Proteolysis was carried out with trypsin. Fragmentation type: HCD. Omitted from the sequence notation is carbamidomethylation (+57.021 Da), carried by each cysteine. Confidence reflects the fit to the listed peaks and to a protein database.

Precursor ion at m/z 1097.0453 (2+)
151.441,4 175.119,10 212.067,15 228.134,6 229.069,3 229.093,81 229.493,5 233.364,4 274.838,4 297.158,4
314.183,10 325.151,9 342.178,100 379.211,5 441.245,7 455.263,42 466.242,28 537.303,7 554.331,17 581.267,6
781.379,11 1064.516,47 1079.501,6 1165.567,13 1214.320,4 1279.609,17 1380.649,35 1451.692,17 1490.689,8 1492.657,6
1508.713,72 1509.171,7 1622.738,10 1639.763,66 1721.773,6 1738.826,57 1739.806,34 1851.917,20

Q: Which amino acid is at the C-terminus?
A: Arginine, R.

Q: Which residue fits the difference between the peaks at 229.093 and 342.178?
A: Difference 113.085, in line with leucine or isoleucine (L/I) (residue mass 113.084).

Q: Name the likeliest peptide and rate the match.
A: NNIIVMGATNTPWSLDSGFR
Confidence: 99%

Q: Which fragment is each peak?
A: 175.119 y1 | 212.067 b2-NH3 | 228.134 int(NI) | 229.093 b2 | 314.183 a3 | 325.151 b3-NH3 | 342.178 b3 | 379.211 y3 | 455.263 b4 | 466.242 y4 | 537.303 b5-NH3 | 554.331 b5 | 581.267 y5 | 781.379 y7 | 1064.516 y9 | 1165.567 y10 | 1279.609 y11 | 1380.649 y12 | 1451.692 y13 | 1490.689 y14-H2O | 1508.713 y14 | 1622.738 y15-NH3 | 1639.763 y15 | 1738.826 y16 | 1851.917 y17

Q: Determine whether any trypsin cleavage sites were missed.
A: No missed sites.

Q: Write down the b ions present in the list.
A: b2, b3, b4 and b5.

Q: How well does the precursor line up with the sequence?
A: The deviation from the calculated m/z of 1097.0415 is +3.5 ppm.

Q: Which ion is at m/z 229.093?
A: m/z 229.093 is identified as b2, representing the first 2 residues (NN), charge 1+.